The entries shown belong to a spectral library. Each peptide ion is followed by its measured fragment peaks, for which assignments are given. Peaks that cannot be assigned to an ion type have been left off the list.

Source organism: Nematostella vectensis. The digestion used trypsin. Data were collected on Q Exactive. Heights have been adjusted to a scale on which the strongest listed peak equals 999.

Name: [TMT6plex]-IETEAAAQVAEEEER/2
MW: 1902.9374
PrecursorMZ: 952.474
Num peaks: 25
101.071 58 immonium Q
112.087 59 immonium R-NH3
158.092 59 y1-NH3
175.118 403 y1
230.169 999 whole tag
304.160 198 y2
315.258 201 a1
343.253 234 b1
433.203 93 y3
444.300 52 a2
472.295 179 b2
562.244 76 y4
573.344 50 b3
674.390 45 a4
702.385 126 b4
762.327 55 y6
773.423 128 b5
844.458 184 b6
915.496 114 b7
1043.556 97 b8
1060.487 53 y9
1131.526 60 y10
1202.560 70 y11
1432.640 49 y13
1561.686 65 y14
Match confidence: 99%